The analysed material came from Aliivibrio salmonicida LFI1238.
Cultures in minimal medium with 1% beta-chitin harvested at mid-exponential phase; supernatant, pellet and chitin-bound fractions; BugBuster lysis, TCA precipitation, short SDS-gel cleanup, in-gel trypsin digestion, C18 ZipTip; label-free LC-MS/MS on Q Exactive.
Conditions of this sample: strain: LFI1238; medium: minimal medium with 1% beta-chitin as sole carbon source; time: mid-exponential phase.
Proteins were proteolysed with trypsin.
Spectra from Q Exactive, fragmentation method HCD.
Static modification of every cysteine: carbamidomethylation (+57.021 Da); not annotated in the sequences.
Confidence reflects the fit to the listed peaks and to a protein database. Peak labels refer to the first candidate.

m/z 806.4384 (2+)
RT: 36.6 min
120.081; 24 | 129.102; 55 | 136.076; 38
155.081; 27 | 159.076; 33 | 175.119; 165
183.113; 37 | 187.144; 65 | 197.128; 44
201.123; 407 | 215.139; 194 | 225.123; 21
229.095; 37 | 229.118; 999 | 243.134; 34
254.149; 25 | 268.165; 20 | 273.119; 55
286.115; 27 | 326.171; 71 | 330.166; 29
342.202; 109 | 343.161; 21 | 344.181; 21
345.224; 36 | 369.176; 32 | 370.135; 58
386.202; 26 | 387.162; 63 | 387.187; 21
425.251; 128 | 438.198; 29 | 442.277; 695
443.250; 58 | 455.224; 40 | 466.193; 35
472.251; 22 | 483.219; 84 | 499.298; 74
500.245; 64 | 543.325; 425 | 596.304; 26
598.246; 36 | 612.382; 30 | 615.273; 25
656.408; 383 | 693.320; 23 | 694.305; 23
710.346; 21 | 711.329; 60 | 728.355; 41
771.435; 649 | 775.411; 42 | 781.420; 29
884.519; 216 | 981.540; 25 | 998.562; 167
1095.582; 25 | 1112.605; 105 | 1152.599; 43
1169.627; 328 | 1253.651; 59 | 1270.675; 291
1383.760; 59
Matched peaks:
| m/z | ion |
|---|---|
| 155.081 | PG internal |
| 159.076 | TG internal |
| 175.119 | y1+ |
| 187.144 | IT-CO internal |
| 197.128 | IT-H2O internal |
| 201.123 | a2+ |
| 215.139 | IT internal |
| 225.123 | EI-H2O internal |
| 229.095 | NN internal |
| 229.118 | b2+ |
| 243.134 | EI internal |
| 268.165 | PGI internal |
| 273.119 | TGN internal |
| 286.115 | GNN internal |
| 326.171 | EIT-H2O internal |
| 330.166 | DIT internal |
| 342.202 | b3+ |
| 343.161 | NID internal |
| 344.181 | EIT internal |
| 345.224 | y3+ |
| 386.202 | ITGN internal |
| 387.162 | TGNN internal |
| 425.251 | y4-NH3+ |
| 442.277 | y4+ |
| 443.250 | b4+ |
| 543.325 | y5+ |
| 596.304 | b6-H2O+ |
| 656.408 | y6+ |
| 710.346 | b7-H2O+ |
| 711.329 | b7-NH3+ |
| 728.355 | b7+ |
| 771.435 | y7+ |
| 884.519 | y8+ |
| 981.540 | y9-NH3+ |
| 998.562 | y9+ |
| 1095.582 | y10-NH3+ |
| 1112.605 | y10+ |
| 1152.599 | b11-H2O+ |
| 1169.627 | y11+ |
| 1253.651 | y12-NH3+ |
| 1270.675 | y12+ |
| 1383.760 | y13+ |
Leading candidate: VEITGNNIDITPGIR
P(correct): 99%
Could also be: n/a
Modified residues: none; Molecular formula: C69H118N20O24; Monoisotopic mass: 1610.8628 Da; Explained intensity: 88%; Species: Aliivibrio salmonicida; Measured neutral mass: 1610.862 Da; Order not shown by the fragments: V1-E2, G13-I14